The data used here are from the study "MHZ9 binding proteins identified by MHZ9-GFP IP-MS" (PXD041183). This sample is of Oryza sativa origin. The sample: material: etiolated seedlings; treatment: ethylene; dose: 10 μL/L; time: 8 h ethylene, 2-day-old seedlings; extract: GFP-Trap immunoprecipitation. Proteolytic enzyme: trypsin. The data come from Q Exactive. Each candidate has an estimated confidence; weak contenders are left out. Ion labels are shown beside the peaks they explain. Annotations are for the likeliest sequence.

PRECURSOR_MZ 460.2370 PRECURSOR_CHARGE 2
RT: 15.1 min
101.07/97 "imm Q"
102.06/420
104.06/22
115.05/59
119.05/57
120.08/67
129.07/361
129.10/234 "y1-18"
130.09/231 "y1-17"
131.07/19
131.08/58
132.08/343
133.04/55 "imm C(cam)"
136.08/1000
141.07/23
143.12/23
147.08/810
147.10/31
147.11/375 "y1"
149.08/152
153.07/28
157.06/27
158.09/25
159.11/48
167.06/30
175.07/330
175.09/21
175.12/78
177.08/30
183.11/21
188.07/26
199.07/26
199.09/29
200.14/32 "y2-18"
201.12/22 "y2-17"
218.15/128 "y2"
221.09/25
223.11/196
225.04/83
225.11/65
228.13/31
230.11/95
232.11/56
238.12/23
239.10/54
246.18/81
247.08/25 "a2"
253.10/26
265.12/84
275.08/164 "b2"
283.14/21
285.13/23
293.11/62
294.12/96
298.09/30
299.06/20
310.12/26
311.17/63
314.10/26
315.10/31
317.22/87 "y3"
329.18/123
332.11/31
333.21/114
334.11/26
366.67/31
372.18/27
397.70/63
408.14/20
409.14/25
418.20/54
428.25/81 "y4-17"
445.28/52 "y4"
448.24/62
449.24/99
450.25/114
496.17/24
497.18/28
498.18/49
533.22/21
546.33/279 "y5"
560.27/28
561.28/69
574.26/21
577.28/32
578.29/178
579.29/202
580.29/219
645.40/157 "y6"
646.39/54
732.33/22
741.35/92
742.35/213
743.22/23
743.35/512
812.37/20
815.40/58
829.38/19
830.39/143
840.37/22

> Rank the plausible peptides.
1. NC(+57.02)VTQVAK (very strong, 99%)

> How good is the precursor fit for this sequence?
The expected m/z is 460.2369, making the error +0.2 ppm.

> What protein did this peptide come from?
Phenylalanine ammonia-lyase (PAL, P14717), residues 525 to 532 (shared; other genes: 1).

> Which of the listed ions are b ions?
b2.